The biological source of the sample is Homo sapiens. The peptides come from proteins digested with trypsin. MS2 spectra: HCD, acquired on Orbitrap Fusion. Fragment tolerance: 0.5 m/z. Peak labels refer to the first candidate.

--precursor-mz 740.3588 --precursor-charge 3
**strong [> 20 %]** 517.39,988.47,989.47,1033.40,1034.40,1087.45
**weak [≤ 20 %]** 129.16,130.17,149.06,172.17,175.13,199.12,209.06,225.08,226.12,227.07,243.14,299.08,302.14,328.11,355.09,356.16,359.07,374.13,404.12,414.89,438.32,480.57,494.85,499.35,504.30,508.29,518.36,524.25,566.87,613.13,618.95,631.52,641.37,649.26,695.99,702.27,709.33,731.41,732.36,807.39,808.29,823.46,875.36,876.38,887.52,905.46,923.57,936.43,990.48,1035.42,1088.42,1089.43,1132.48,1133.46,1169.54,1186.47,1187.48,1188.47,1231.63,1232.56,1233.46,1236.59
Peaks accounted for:
1033.40 → y_9
517.39 → y_9^2
1034.40 → y_9+i
988.47 → b_9
1087.45 → b_10
989.47 → b_9+i
875.36 → b_8
1132.48 → y_10
1088.42 → b_10+i
1186.47 → b_11
807.39 → y_7
566.87 → y_10^2
129.16 → y_1-H2O
494.85 → b_9^2
876.38 → b_8+i
504.30 → y_4
1187.48 → b_11+i
243.14 → b_2
1133.46 → y_10+i
936.43 → y_8
226.12 → b_2-NH3
923.57 → y_17^2
374.13 → b_3
225.08 → b_2-H2O
438.32 → b_8^2
808.29 → y_7+i
823.46 → y_15^2
1231.63 → y_11
356.16 → b_3-H2O
1232.56 → y_11+i
1169.54 → b_11-NH3
Candidate peptides:
1. NKMAEGDELVVPETSDNSRK (confidence 0.99)
PTMs: none
Calculated mass: 2218.0536 Da
Precursor error: +0.4 ppm
Intensity explained: 72%
Bonds covered: 10 of 19
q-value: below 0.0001
Protein: Serine/threonine-protein kinase MRCK alpha (CDC42BPA, Q5VT25)
Measured neutral mass: 2218.055 Da
Stretches of unproven order: N1-K2, A4-E5, G6-E8, T14-D16, N17-K20